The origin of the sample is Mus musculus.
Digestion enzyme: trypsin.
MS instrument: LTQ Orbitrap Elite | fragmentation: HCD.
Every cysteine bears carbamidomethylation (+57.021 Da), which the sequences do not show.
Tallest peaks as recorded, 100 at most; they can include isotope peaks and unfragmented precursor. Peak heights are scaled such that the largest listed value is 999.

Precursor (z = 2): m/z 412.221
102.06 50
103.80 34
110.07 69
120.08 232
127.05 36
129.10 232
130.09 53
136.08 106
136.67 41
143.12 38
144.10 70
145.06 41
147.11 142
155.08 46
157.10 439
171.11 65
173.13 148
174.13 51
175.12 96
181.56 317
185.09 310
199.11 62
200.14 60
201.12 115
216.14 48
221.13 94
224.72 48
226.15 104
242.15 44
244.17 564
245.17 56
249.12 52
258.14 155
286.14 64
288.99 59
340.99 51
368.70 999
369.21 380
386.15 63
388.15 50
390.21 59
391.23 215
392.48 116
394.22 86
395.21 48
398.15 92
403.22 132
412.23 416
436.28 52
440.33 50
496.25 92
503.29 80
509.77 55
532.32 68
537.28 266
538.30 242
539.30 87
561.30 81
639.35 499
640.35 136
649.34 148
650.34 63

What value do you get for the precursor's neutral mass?
822.427 Da, which is the difference m/z − 1.00728 multiplied by 2.

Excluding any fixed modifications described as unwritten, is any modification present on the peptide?
Negative.

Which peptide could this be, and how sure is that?
SPTFFPK (99%)

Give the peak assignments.
| m/z | ion |
|---|---|
| 120.08 | F immonium |
| 129.10 | y1-18 |
| 130.09 | y1-17 |
| 147.11 | y1 |
| 157.10 | a2 |
| 171.11 | internal-PT-28 |
| 185.09 | b2 |
| 199.11 | internal-PT |
| 221.13 | internal-TF-28 |
| 226.15 | y2-18 |
| 244.17 | y2 |
| 245.17 | y2 iso1 |
| 249.12 | internal-TF |
| 258.14 | a3 |
| 368.70 | y6^2 |
| 369.21 | y6^2 iso1 |
| 391.23 | y3 |
| 403.22 | precursor-18^2 |
| 538.30 | y4 |
| 539.30 | y4 iso1 |
| 639.35 | y5 |
| 640.35 | y5 iso1 |

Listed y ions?
y1, y2, y3, y4, y5 and y6.

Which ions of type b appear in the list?
b2.